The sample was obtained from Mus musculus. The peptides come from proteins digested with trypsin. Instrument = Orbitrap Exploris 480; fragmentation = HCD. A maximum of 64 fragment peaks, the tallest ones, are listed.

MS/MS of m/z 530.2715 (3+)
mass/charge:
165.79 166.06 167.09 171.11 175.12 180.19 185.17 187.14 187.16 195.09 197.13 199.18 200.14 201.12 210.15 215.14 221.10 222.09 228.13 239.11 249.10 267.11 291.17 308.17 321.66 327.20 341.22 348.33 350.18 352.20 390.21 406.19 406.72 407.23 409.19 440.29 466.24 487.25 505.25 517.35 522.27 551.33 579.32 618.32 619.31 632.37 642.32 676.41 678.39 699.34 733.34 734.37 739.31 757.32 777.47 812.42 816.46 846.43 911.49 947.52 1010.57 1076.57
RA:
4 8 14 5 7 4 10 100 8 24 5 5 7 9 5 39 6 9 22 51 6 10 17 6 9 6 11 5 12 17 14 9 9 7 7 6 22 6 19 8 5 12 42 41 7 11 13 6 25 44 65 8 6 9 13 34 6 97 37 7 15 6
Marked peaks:
mz,ion
175.12,y(1)
517.35,y(4)
632.37,y(5)
947.52,y(8)
1076.57,y(9)
267.11,b(2)
757.32,b(6)
200.14,y(3)-NH3^2
579.32,y(10)-H2O^2
249.10,b(2)-H2O
739.31,b(6)-H2O
699.34,b(12)-NH3^2
239.11,a(2)
Best candidate: EHFVEDVTDTLKR
Chance of being right: 0.98
Modified residues: none | Bonds covered: 7 of 12 | Source protein: Arf-GAP with Rho-GAP domain, ANK repeat and PH domain-containing protein 3 (Arap3, Q8R5G7) | Residues: 966-978 | Organism: Mus musculus | Order not fixed by the main ion series: E1-H2, F3-V4, V7-T8, T10-K12